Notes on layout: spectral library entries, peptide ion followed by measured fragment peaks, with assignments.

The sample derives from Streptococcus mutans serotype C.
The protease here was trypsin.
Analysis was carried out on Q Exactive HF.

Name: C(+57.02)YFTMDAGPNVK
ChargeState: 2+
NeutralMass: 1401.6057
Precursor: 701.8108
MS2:
101.071[6%]
110.071[9%]
120.081[20%] Imm-F
129.102[25%] y1-H2O
130.086[8%] y1-NH3
133.043[9%] a1
136.075[16%] Imm-Y
147.113[16%] y1
173.128[5%]
205.097[5%]
233.091[8%]
251.084[7%]
279.078[8%]
296.106[100%] a2
303.658[41%]
303.701[9%]
324.100[27%] b2
457.275[20%] y4
471.162[7%] b3
514.297[21%] y5
585.332[24%] y6
636.569[5%]
831.397[16%] y8
932.441[24%] y9
1079.502[27%] y10
1080.520[6%]
Certainty: secure, 99%